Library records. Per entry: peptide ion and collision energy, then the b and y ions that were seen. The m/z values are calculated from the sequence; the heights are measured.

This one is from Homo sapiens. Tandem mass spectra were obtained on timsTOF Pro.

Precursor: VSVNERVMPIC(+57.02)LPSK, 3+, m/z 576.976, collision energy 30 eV
  331.198/59.1 y3
  343.185/68.2 b6²⁺
  444.282/72.7 y4
  600.833/71.2 y10²⁺
  685.363/57.6 b6
  717.396/73.5 y6
  722.376/100.0 y12²⁺
  771.910/79.5 y13²⁺
  784.431/47.7 b7
  814.449/29.5 y7
  815.426/56.8 y14²⁺
  915.472/46.2 b8
  945.490/36.4 y8
  1200.659/36.4 y10

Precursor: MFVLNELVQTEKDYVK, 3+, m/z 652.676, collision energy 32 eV
  409.245/44.2 y3
  491.269/60.4 b4
  789.922/100.0 y13²⁺
  839.457/56.5 y14²⁺
  882.457/79.9 y7
  1010.515/52.6 y8
  1109.584/13.0 y9
  1351.710/22.1 y11

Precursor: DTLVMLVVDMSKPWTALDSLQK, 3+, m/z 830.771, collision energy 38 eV
  330.166/62.7 b3
  429.234/78.4 b4
  643.859/43.1 y11²⁺
  673.359/60.8 b6
  774.436/53.6 y7
  810.409/53.6 y14²⁺
  859.943/86.3 y15²⁺
  871.496/40.5 b8
  875.483/40.5 y8
  909.477/45.1 y16²⁺
  966.019/75.8 y17²⁺
  1031.539/35.3 y18²⁺
  1061.563/39.2 y9
  1081.073/100.0 y19²⁺
  1158.615/41.2 y10